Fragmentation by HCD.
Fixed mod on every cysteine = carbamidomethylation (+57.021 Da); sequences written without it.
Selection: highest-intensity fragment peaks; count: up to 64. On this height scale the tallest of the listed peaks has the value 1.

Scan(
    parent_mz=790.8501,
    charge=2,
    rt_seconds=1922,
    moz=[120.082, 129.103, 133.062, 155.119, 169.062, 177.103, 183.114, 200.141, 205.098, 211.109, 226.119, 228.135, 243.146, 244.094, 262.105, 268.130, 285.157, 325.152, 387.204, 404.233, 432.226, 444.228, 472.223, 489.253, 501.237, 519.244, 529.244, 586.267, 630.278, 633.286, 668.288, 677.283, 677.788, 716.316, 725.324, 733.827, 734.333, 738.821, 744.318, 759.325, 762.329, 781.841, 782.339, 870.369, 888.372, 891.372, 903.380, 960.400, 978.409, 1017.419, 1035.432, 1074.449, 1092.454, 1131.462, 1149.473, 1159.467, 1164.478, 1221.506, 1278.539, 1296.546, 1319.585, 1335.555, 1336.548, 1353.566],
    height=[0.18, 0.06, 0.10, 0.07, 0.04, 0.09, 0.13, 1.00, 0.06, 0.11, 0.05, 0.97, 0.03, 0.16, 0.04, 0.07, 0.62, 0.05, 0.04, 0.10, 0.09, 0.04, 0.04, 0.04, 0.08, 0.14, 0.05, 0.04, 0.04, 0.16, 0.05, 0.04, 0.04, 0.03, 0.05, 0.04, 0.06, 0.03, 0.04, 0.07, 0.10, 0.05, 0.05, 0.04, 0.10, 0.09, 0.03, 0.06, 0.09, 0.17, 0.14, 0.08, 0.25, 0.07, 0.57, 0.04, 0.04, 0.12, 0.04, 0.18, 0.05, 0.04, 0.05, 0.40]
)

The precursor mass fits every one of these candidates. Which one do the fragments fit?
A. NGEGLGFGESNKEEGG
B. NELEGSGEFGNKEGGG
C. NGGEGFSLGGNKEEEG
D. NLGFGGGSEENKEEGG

Answer: D
Number of matched b and y ions: 6 for A, 4 for B, 2 for C and 19 for D.

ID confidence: firm, 99%
Peak labels:
m/z 120.082: immonium F
m/z 133.062: y2
m/z 177.103: internal GF-CO
m/z 200.141: a2
m/z 205.098: internal GF
m/z 211.109: b2-NH3
m/z 228.135: b2
m/z 243.146: internal NK
m/z 244.094: y3-H2O
m/z 262.105: y3
m/z 268.130: b3-NH3
m/z 285.157: b3
m/z 404.233: a4
m/z 432.226: b4
m/z 472.223: b5-NH3
m/z 489.253: b5
m/z 501.237: y5-H2O
m/z 519.244: y5
m/z 529.244: b6-NH3
m/z 586.267: b7-NH3
m/z 633.286: y6
m/z 677.283: y14++
m/z 677.788: y14++ iso1
m/z 716.316: b14-NH3++
m/z 733.827: y15++
m/z 734.333: y15++ iso1
m/z 744.318: y7-H2O
m/z 762.329: y7
m/z 781.841: precursor-H2O++
m/z 782.339: precursor-NH3++
m/z 891.372: y8
m/z 960.400: y9-H2O
m/z 978.409: y9
m/z 1017.419: y10-H2O
m/z 1035.432: y10
m/z 1074.449: y11-H2O
m/z 1092.454: y11
m/z 1131.462: y12-H2O
m/z 1149.473: y12
m/z 1278.539: y13-H2O
m/z 1296.546: y13
m/z 1319.585: b13
m/z 1335.555: y14-H2O
m/z 1336.548: y14-NH3
m/z 1353.566: y14